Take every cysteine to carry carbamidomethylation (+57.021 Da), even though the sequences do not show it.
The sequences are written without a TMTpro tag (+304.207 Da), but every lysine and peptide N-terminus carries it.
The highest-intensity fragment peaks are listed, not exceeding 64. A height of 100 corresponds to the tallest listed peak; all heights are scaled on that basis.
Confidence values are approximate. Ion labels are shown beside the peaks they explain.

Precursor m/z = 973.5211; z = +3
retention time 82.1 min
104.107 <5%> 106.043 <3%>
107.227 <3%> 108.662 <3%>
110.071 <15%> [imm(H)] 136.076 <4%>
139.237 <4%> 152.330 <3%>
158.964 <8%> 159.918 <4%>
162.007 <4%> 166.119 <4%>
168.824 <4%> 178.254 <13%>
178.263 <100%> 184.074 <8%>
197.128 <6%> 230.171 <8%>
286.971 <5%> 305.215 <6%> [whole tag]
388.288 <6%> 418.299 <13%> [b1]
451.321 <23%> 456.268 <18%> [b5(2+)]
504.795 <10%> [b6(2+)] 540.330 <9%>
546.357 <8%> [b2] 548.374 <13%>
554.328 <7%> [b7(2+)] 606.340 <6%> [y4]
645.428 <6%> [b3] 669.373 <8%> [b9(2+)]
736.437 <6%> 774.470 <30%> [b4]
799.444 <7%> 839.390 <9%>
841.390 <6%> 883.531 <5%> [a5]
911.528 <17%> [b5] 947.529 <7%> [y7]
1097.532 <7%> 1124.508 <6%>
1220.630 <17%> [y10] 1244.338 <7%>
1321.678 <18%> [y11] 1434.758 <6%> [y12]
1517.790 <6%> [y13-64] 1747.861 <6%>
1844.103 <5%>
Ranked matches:
#1 LQVEHPVTEM[Oxidation]ITGTDLVEW[Trp->Kynurenin]QLR, very likely
Modifications: oxidation on M10 and oxidation to kynurenine on W19 | Molecular formula: C122[13C]7H209N31[15N]2O41S | Mass error: +8.0 ppm | Share of listed intensity explained: 41% | Backbone bonds with an ion: 13 of 21 | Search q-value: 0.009 | From protein: Methylcrotonoyl-CoA carboxylase subunit alpha, mitochondrial (Mccc1, Q99MR8) | Protein positions: 336-357 | Taxon: Mus musculus | Precursor neutral mass: 2917.541 Da | Order not fixed by the main ion series: T8-E9, G13-D15, L16-E18, W19-R22

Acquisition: Source species: Mus musculus. Recorded for this sample: material: heart. Cleavage enzyme: trypsin. Spectra were acquired by HCD fragmentation; the instrument was Orbitrap Fusion Lumos.